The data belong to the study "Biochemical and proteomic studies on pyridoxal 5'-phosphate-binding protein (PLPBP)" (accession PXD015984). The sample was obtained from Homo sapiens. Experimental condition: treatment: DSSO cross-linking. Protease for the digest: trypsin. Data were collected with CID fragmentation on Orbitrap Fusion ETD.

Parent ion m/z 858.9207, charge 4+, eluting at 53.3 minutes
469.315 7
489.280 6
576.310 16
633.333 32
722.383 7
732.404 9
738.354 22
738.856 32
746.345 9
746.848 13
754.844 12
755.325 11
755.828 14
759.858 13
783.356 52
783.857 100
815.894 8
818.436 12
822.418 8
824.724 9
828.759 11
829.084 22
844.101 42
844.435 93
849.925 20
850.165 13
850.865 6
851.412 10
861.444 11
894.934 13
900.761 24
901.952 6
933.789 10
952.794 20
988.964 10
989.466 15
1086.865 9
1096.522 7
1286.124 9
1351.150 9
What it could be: {"K(lac)LNIPADQVELSM(ox)GMSADFQHAVEVGSTNVR isolated at M+1": "20%", "K(lac)LNIPADQVELSMGM(ox)SADFQHAVEVGSTNVR isolated at M+1": "20%"}
Precursor neutral mass: 3431.654 Da (M+1 peak)
What each peak is for the leading candidate:
469.315 7 none
489.280 6 y4
576.310 16 y5
633.333 32 y6
722.383 7 y13(2+)
732.404 9 y7
738.354 22 none
738.856 32 none
746.345 9 none
746.848 13 none
754.844 12 none
755.325 11 none
755.828 14 none
759.858 13 none
783.356 52 none
783.857 100 none
815.894 8 none
818.436 12 none
822.418 8 none
824.724 9 b22(3+)
828.759 11 none
829.084 22 none
844.101 42 none
844.435 93 none
849.925 20 y16-H2O(2+)
850.165 13 none
850.865 6 none
851.412 10 none
861.444 11 y8
894.934 13 none
900.761 24 b24(3+)
901.952 6 b16(2+)
933.789 10 b25(3+)
952.794 20 b26(3+)
988.964 10 none
989.466 15 none
1086.865 9 none
1096.522 7 none
1286.124 9 b23(2+)
1351.150 9 none